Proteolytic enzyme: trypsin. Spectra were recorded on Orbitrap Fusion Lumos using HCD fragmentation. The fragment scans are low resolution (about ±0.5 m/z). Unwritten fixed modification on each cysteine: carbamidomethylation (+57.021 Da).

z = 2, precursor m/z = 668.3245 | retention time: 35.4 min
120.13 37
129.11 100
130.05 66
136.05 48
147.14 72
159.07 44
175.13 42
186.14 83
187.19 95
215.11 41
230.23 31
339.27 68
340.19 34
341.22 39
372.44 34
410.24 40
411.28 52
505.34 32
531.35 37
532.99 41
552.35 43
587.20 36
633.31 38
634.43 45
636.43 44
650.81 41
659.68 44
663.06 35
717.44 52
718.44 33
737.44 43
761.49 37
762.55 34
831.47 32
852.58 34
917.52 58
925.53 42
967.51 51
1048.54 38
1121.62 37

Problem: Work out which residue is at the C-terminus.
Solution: K (lysine).

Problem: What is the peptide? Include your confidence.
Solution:
- DVGPDDTGAYVVK 0.99

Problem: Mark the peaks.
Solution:
y_1 147.14
y_6 636.43
y_7 737.44
y_8 852.58
y_9 967.51
y_10++ 532.99
y_11 1121.62
b_2 215.11
y_1-H2O 129.11
a_2 187.19
a_4 341.22
p-H2O++ 659.68
immonium Y 136.05

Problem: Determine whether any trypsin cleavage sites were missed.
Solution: None.